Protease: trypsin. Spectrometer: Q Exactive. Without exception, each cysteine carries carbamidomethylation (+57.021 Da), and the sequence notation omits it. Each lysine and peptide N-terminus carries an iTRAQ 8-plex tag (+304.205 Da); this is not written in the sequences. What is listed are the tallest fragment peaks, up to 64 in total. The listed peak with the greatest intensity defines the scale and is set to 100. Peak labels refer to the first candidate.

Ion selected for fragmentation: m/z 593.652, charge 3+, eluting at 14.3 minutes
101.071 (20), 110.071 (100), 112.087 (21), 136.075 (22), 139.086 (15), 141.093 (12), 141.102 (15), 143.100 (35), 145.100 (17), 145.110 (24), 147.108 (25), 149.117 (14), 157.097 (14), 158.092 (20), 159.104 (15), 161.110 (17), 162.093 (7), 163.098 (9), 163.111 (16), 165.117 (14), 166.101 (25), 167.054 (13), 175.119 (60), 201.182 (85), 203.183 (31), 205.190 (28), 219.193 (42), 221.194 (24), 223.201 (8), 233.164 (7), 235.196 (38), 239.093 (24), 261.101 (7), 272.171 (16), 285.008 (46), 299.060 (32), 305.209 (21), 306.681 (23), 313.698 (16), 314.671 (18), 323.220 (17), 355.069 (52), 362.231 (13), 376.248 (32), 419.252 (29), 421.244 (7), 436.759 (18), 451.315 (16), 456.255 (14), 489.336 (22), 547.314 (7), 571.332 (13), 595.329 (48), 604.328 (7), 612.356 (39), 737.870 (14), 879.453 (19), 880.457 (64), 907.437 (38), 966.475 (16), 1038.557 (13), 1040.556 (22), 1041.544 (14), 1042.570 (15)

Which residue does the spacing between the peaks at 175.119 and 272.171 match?
The gap is 97.052, which matches proline (P), residue mass 97.053.

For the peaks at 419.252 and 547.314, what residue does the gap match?
Observed difference: 128.062. Matching residue: glutamine (Q). Residue mass: 128.059.

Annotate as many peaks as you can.
175.119 is y1; 272.171 is y2; 612.356 is y5; 306.681 is y5 2+; 436.759 is y7 2+; 419.252 is b1; 547.314 is b2; 604.328 is b3; 907.437 is b6; 158.092 is y1-NH3; 595.329 is y5-NH3; 101.071 is imm Q; 112.087 is imm R-NH3

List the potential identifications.
1. NQGTSDFLPSRPR | very high, 99%

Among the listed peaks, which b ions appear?
b1, b2, b3 and b6.

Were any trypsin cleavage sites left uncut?
None.

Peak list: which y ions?
y1, y2, y5 and y7.